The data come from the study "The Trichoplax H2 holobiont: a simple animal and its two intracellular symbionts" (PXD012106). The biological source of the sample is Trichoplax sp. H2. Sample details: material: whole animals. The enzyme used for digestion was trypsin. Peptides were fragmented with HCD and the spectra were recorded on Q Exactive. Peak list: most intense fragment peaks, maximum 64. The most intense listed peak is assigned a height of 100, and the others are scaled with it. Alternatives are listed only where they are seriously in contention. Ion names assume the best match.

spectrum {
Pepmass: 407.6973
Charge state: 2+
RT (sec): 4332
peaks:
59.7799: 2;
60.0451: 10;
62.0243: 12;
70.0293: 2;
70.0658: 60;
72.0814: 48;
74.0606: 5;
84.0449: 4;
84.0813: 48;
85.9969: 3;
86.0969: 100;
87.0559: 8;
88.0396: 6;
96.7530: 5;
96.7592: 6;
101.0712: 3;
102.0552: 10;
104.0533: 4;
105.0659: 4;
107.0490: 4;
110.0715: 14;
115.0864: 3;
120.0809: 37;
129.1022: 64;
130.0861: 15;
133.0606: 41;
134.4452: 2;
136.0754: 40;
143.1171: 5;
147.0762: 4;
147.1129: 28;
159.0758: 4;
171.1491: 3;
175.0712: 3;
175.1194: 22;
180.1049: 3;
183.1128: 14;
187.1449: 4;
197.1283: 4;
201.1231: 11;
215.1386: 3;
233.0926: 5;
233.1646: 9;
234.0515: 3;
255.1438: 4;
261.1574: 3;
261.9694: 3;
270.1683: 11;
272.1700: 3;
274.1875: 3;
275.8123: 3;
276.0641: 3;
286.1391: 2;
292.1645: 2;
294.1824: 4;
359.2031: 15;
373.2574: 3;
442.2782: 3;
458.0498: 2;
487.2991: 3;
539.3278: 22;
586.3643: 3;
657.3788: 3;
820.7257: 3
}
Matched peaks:
imm. L/I	86.0969
imm. P	70.0658
y(1)	175.1194
y(5)	539.3278
y(5)^2	270.1683
a(1)	88.0396
y(2)-NH3	255.1438
y(4)	442.2782
b(2)	276.0641
y(2)	272.1700
Best match: DC(cam)PGLPR
Estimated confidence: 75%
Other candidates: another sequence or form [25%]